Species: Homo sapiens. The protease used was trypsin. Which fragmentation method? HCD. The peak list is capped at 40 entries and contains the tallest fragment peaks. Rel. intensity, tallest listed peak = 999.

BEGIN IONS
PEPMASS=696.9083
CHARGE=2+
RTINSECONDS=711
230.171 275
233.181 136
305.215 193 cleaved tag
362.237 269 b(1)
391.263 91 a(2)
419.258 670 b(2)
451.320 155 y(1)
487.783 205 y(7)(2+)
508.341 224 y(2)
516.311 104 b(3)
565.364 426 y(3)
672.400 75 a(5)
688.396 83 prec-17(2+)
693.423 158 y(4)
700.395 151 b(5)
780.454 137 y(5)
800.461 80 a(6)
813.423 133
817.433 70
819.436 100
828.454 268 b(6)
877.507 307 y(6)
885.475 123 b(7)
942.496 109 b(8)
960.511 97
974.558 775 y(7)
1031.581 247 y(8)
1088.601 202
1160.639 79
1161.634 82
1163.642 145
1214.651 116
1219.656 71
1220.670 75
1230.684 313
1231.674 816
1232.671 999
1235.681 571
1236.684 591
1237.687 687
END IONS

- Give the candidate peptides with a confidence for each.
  {"[TMTpro]-GGPPSQGGK[TMTpro]": "near certain"}

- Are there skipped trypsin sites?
  No missed cleavages.

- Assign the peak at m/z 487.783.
  m/z 487.783 is identified as y(7)(2+), representing the last 7 residues (PPSQGGK), charge 2+.